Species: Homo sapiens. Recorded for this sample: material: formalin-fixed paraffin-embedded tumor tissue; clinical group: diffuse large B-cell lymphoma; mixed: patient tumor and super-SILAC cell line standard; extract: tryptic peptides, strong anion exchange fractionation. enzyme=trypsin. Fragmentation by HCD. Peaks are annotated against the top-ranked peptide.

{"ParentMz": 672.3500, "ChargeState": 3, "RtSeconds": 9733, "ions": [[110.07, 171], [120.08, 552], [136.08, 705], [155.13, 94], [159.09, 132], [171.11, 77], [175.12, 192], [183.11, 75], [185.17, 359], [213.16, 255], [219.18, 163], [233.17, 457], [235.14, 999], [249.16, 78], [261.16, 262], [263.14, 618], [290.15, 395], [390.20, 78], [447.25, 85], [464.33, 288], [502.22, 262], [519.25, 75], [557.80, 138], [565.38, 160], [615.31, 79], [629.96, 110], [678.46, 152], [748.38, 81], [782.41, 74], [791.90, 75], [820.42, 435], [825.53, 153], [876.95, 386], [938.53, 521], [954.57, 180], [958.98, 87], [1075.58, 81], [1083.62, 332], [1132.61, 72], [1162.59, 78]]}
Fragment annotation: 175.12 y1 +R, 290.15 y2 +N[Deamidated], 502.22 y4 +PD, 615.31 y5 +I, 938.53 y8 +PLL, 1075.58 y9 +H, 748.38 y12^2 +FWS, 791.90 y13^2 +S, 820.42 y14^2 +G, 876.95 y15^2 +I, 263.14 b2 +VY, 235.14 a2, 171.11 int(IG), 110.07 imm H, 120.08 imm F, 136.08 imm Y, 159.09 imm W
Hits:
1) VYIGSFWSHPLLIPDN[Deamidated]R | secure
Modifications: deamidation on N16 | Error: -1.5 ppm | Matched intensity: 60% | Neutral mass: 2014.028 Da